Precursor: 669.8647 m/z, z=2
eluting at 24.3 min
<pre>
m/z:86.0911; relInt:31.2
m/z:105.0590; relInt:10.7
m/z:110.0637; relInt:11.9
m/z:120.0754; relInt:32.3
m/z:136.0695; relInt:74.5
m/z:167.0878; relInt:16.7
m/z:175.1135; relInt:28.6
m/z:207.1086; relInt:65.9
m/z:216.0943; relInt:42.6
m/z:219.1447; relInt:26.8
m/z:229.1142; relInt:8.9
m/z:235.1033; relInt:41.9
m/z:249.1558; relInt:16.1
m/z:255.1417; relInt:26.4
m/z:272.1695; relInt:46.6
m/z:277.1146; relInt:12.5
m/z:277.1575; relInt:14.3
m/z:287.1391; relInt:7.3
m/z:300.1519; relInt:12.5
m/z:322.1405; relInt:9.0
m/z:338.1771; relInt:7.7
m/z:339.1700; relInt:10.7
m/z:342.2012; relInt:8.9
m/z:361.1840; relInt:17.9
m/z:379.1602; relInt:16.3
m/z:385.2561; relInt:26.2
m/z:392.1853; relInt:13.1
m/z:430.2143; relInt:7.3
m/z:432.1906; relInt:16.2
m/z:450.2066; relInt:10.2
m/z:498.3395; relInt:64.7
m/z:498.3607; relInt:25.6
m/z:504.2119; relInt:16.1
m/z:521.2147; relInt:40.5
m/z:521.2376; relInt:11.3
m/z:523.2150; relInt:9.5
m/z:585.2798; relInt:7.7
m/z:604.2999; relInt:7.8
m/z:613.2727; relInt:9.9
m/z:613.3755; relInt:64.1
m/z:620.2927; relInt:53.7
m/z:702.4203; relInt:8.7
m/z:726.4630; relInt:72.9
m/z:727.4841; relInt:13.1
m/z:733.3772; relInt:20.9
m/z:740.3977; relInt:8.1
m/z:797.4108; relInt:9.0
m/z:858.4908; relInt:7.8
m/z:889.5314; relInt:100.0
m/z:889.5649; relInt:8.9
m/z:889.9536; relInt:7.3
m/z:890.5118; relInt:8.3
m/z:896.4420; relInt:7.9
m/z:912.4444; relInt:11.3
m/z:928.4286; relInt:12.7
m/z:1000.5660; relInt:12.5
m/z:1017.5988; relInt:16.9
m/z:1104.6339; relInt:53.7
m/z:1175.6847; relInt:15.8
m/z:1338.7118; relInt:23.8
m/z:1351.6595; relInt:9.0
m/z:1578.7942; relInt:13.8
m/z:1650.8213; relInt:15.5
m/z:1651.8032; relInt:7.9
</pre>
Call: YASQYIDLLPR
Estimated probability: 99%
Modified residues: none | Chemical formula: C62H95N15O18 | Monoisotopic mass: 1337.6980 Da | Mass error: +12.6 ppm | Explained intensity: 42% | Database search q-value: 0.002 | Order not fixed by the main ion series: Y1-A2, P10-R11
Identified fragments:
235.1033,b2
255.1417,y2-NH3
272.1695,y2
287.1391,int. ASQ
322.1405,b3
385.2561,y3
392.1853,int. YID
432.1906,b4-H2O
450.2066,b4
498.3395,y4
613.2727,b5
613.3755,y5
726.4630,y6
889.5314,y7
1000.5660,y8-NH3
1017.5988,y8
1104.6339,y9
1338.7118,parent

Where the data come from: Derived from Schistosoma haematobium. Conditions of this sample: run type: fraction series; strain: Egyptian strain; extract: OFFGEL fraction, trypsin digest; fraction: 10. Protein cleavage by trypsin. The instrument in this experiment was TripleTOF 5600.